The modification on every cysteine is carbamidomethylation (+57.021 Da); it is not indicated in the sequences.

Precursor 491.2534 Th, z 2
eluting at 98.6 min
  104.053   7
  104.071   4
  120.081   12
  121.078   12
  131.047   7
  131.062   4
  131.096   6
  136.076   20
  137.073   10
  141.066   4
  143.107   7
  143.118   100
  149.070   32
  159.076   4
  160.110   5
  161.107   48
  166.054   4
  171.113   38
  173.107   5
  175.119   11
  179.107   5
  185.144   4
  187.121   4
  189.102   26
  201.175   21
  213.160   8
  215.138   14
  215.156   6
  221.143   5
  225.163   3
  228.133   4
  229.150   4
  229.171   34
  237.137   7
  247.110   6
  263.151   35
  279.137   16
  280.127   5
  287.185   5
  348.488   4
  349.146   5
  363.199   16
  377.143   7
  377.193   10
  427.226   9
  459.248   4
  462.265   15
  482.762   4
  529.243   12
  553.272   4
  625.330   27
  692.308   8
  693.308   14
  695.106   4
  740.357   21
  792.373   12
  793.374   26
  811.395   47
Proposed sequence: GIADYVTSR (very high, 99%)
Elemental formula: C42H68N12O15 | Calculated monoisotopic mass: 980.4927 Da | Error: -0.5 ppm | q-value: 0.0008 | Precursor neutral mass: 980.492 Da
Peak identities: [(136.076, "immonium Y"), (143.118, "a2"), (171.113, "b2"), (175.119, "y1"), (363.199, "y3"), (462.265, "y4"), (625.330, "y5"), (740.357, "y6"), (811.395, "y7")]

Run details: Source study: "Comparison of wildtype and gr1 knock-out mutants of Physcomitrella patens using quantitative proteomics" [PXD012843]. The sample analysed here came from Physcomitrium patens. Sample conditions: material: protonema; treatment: low light; mixed genotypes: wild type background (plastid roGFP2 sensor line) and gr1 knockout. The sample was digested using trypsin. These are HCD spectra acquired on Q Exactive.